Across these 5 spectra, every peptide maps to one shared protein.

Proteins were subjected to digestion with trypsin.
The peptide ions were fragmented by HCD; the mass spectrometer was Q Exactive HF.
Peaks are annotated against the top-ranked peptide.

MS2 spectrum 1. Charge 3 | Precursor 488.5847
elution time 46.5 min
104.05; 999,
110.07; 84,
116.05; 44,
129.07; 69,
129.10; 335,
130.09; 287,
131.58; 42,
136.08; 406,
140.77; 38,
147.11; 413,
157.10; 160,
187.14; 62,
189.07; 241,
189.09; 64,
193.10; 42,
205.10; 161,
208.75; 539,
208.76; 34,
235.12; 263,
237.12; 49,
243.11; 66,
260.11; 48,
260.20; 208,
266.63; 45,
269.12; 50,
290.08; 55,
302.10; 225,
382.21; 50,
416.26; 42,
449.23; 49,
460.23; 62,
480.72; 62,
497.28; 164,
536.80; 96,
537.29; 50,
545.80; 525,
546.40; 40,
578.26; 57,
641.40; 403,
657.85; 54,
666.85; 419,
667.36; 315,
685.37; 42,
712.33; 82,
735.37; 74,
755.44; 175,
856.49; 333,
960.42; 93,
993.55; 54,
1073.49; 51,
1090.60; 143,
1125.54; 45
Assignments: y1 at 147.11, y2 at 260.20, y3^2+ at 187.14, y6 at 641.40, y7 at 755.44, y8 at 856.49, y9 at 993.55, y9^2+ at 497.28, y10 at 1090.60, y10^2+ at 545.80, y13^2+ at 666.85, b2 at 189.07, b3 at 260.11, y1-H2O at 129.10, y1-NH3 at 130.09, y10-H2O^2+ at 536.80, y10-NH3^2+ at 537.29, y13-H2O^2+ at 657.85, int. GA at 129.07, int. PH at 235.12, int. GAN at 243.11, int. NPG at 269.12, int. PGNL at 382.21, imm M at 104.05, imm H at 110.07
ID: MGANPHTNPGNLIK [secure]

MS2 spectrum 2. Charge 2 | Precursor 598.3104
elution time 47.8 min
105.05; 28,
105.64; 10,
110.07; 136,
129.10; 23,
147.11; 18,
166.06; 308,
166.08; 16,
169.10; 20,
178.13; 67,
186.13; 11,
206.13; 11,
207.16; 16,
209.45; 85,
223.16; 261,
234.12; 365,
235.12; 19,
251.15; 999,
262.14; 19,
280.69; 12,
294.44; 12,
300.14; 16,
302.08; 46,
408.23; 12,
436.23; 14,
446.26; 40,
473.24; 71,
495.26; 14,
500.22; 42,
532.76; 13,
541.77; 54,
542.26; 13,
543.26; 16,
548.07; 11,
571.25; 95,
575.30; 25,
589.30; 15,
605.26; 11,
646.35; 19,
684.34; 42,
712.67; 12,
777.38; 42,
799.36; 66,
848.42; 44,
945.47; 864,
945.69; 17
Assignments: y1 at 147.11, y2 at 262.14, y4 at 446.26, y5 at 575.30, y6 at 646.35, y7 at 777.38, y8 at 848.42, y9 at 945.47, y9^2+ at 473.24, y10^2+ at 541.77, b2 at 251.15, y1-H2O at 129.10, y10-H2O^2+ at 532.76, a2 at 223.16, prec-H2O^2+ at 589.30, int. PA at 169.10, int. PAM at 300.14, int. PAMAE at 500.22, int. PAMAEA at 571.25, imm H at 110.07
ID: LHPAMAEALDK [secure]

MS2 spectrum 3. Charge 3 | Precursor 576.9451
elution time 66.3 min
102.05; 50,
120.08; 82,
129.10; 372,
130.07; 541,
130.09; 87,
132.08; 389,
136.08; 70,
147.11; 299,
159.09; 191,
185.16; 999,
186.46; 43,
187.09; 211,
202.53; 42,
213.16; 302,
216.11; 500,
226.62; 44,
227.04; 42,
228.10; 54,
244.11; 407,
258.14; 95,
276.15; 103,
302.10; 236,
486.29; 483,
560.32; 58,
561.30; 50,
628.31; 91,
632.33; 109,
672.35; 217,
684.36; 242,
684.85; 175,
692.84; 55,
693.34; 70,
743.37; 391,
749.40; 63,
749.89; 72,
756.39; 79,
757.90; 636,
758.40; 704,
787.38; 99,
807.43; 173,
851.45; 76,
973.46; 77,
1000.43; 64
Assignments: y1 at 147.11, y2 at 276.15, y4 at 486.29, y6 at 672.35, y7 at 787.38, y8 at 973.46, y12^2+ at 692.84, y13^2+ at 743.37, b2 at 244.11, y1-H2O at 129.10, y1-NH3 at 130.09, y2-H2O at 258.14, a2 at 216.11, imm E at 102.05, imm W at 159.09, y12^2+ iso1 at 693.34
ID: GWTGPKEWDGEPIEK [secure]

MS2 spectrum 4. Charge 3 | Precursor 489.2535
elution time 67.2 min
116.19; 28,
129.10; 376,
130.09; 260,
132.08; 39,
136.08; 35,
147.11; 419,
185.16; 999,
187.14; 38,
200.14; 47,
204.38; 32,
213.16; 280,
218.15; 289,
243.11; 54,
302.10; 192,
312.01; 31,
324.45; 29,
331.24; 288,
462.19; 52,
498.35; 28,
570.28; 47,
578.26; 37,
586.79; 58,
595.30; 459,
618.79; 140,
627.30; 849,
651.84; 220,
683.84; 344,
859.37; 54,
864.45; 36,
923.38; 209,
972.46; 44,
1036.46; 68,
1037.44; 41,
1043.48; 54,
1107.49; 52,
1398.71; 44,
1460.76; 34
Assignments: y1 at 147.11, y2 at 218.15, y3 at 331.24, y7 at 864.45, y9^2+ at 570.28, y10^2+ at 627.30, y11^2+ at 683.84, b2 at 213.16, y1-H2O at 129.10, y1-NH3 at 130.09, y2-H2O at 200.14, y10-CH4SO^2+ at 595.30, y10-NH3^2+ at 618.79, y11-CH4SO^2+ at 651.84, a2 at 185.16, int. NQ at 243.11
ID: VLNQM[+15.9949]DRFDLAK [secure]

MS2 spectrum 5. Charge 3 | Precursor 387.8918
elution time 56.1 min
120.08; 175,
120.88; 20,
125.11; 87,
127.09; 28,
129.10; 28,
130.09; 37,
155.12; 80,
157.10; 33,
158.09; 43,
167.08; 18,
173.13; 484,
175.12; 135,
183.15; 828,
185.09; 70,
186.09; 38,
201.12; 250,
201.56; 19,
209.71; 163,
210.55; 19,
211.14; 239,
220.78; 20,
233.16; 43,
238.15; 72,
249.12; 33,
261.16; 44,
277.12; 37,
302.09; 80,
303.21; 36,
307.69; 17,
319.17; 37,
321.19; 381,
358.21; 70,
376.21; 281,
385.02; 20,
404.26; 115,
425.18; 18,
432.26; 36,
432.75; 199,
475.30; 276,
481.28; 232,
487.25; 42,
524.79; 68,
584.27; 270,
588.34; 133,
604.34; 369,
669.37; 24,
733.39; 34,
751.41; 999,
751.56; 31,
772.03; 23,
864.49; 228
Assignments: y1 at 175.12, y2 at 303.21, y3 at 404.26, y4 at 475.30, y4^2+ at 238.15, y5 at 604.34, y6 at 751.41, y6^2+ at 376.21, y7 at 864.49, y7^2+ at 432.75, y8^2+ at 481.28, y8^3+ at 321.19, y9^2+ at 524.79, b2 at 201.12, y1-NH3 at 158.09, b6-H2O at 669.37, a2 at 173.13, int. SP-CO at 157.10, int. SP-H2O at 167.08, int. PI-CO at 183.15, int. SP at 185.09, int. PI at 211.14, int. IF-CO at 233.16, int. FE-CO at 249.12, int. IF at 261.16, int. FE at 277.12, int. PIF at 358.21, int. PIFE at 487.25, imm F at 120.08
ID: LSPIFEATKR [secure]

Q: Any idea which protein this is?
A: Probable phosphoketolase (BSQ49_05445, A0A3Q8CC37, Liquorilactobacillus hordei).

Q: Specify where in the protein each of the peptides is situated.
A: LHPAMAEALDK (244-254), GWTGPKEWDGEPIEK (287-301), MGANPHTNPGNLIK (357-370), LSPIFEATKR (428-437), VLNQMDRFDLAK (729-740).

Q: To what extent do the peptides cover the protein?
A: The peptides cover 62 of the 789 residues, i.e. 8%.